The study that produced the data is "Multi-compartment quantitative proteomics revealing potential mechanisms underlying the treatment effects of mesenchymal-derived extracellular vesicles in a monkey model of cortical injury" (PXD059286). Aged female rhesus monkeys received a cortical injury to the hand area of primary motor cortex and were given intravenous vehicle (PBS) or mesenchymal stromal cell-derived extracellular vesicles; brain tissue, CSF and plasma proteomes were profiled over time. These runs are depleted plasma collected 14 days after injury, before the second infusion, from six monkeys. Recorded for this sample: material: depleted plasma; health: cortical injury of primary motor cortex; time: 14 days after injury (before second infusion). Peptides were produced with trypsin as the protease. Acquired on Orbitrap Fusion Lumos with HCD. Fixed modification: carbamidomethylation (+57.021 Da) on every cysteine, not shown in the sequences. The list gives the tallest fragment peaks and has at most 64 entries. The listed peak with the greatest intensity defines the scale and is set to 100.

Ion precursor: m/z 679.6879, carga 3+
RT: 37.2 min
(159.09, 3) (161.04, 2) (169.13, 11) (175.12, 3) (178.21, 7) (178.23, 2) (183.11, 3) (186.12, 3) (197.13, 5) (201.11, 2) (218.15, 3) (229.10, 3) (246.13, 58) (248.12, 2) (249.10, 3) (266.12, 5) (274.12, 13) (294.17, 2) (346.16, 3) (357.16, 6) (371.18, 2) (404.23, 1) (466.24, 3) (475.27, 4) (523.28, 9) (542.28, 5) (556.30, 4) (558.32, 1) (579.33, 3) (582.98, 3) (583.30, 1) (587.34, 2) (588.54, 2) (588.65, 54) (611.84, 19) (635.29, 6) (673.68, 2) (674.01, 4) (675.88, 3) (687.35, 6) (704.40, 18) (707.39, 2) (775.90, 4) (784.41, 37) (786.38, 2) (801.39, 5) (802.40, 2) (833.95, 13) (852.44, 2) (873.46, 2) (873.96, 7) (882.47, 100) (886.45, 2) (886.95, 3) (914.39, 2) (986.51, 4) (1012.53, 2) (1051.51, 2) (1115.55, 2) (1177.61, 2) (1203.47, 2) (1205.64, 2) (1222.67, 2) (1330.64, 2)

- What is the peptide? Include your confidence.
  CLPVCGKPVNPVEQRQR - 0.99

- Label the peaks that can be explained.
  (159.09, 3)[unknown] (161.04, 2)[unknown] (169.13, 11)[internal-PV-CO] (175.12, 3)[y1] (178.21, 7)[unknown] (178.23, 2)[unknown] (183.11, 3)[unknown] (186.12, 3)[internal-GK] (197.13, 5)[internal-PV] (201.11, 2)[unknown] (218.15, 3)[unknown] (229.10, 3)[unknown] (246.13, 58)[a2] (248.12, 2)[unknown] (249.10, 3)[unknown] (266.12, 5)[unknown] (274.12, 13)[b2] (294.17, 2)[y4++] (346.16, 3)[internal-CGK] (357.16, 6)[internal-PVC] (371.18, 2)[b3] (404.23, 1)[unknown] (466.24, 3)[unknown] (475.27, 4)[unknown] (523.28, 9)[unknown] (542.28, 5)[internal-PVCGK] (556.30, 4)[y14+++] (558.32, 1)[unknown] (579.33, 3)[unknown] (582.98, 3)[unknown] (583.30, 1)[unknown] (587.34, 2)[y4] (588.54, 2)[unknown] (588.65, 54)[y15+++] (611.84, 19)[y10++] (635.29, 6)[unknown] (673.68, 2)[unknown] (674.01, 4)[precursor-NH3+++] (675.88, 3)[y11++] (687.35, 6)[unknown] (704.40, 18)[y12++] (707.39, 2)[unknown] (775.90, 4)[y13-NH3++] (784.41, 37)[y13++] (786.38, 2)[unknown] (801.39, 5)[unknown] (802.40, 2)[unknown] (833.95, 13)[y14++] (852.44, 2)[unknown] (873.46, 2)[y15-H2O++] (873.96, 7)[y15-NH3++] (882.47, 100)[y15++] (886.45, 2)[unknown] (886.95, 3)[unknown] (914.39, 2)[unknown] (986.51, 4)[unknown] (1012.53, 2)[unknown] (1051.51, 2)[unknown] (1115.55, 2)[unknown] (1177.61, 2)[unknown] (1203.47, 2)[unknown] (1205.64, 2)[y10-NH3] (1222.67, 2)[y10] (1330.64, 2)[unknown]
Likely also present: HQTVLQNTEGKNPDAWAK (3+), giving y2 218.15, b2 266.12, y3 404.23, b4 466.24, y4 475.27, b5 579.33, y6 687.35, b6 707.39, y7 801.39, y9 986.51, b9 1051.51, y10 1115.55, y12 1330.64